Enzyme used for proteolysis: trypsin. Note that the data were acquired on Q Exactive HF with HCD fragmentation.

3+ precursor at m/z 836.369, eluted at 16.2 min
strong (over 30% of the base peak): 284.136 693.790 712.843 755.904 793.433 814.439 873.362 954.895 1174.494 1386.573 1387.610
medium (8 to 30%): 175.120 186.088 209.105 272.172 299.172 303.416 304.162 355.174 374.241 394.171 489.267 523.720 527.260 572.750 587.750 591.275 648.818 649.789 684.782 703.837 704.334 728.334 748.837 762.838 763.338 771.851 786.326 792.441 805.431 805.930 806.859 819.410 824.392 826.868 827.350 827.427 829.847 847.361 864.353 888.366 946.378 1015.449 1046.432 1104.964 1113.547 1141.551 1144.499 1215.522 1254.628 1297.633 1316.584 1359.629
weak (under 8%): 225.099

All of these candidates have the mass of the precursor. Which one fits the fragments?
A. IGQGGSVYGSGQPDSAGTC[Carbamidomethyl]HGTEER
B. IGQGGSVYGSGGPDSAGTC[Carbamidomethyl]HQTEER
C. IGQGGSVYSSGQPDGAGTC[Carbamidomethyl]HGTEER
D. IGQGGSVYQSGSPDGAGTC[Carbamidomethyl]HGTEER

Chosen: C (IGQGGSVYSSGQPDGAGTC[Carbamidomethyl]HGTEER).

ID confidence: almost certain
Matched peaks:
- 1386.573: y13
- 693.790: y13(2+)
- 1174.494: y11
- 954.895: y18(2+)
- 873.362: y17(2+)
- 587.750: y11(2+)
- 1046.432: y9
- 591.275: y5
- 304.162: y2
- 1104.964: y22(2+)
- 175.120: y1
- 829.847: y16(2+)
- 728.334: y6
- 186.088: GAG internal
- 1316.584: b14-17
- 888.366: y7
- 684.782: y13-18(2+)
- 946.378: y18-17(2+)
- 299.172: b3
- 786.326: y15(2+)
- 523.720: y9(2+)
- 864.353: y17-18(2+)